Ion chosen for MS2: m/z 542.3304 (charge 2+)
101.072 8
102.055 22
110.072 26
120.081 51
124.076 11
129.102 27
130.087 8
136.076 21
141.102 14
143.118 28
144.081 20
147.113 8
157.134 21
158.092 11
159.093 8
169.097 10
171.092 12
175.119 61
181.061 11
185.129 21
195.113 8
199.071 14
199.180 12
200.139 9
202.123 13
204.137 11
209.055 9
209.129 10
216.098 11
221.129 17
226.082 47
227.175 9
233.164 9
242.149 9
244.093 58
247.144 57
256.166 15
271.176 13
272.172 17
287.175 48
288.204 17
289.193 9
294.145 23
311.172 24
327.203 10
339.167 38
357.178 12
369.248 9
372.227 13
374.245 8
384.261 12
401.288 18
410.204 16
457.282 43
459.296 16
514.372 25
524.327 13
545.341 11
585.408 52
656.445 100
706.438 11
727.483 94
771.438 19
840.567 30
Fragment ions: 656.445: y6 | 727.483: y7 | 175.119: y1 | 244.093: b2 | 585.408: y5 | 226.082: b2-H2O | 339.167: b3-H2O | 840.567: y8 | 514.372: y4 | 102.055: a1 | 157.134: internal LA-CO | 185.129: internal LA | 401.288: y3 | 288.204: y2 | 410.204: b4-H2O | 256.166: internal LAA | 271.176: y2-NH3 | 199.180: internal IL-CO | 357.178: b3 | 384.261: y3-NH3 | 216.098: a2 | 158.092: y1-NH3 | 327.203: internal LAAA | 369.248: internal AAIL | 227.175: internal IL
Sequence: ENLAAAILLR
Certainty: 0.99
Close rivals: none in contention
Chemical formula: C48H86N14O14
Calculated mass: 1082.6448 Da
Mass error: +1.3 ppm
Matched intensity: 52%
Cleavages seen: 8 of 9
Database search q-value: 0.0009
Observed mass: 1082.646 Da
Residues whose order the peaks leave open: E1-N2

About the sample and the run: Species: Methylomonas sp. The sample was digested using trypsin. MS2 spectra: HCD, acquired on Q Exactive Plus.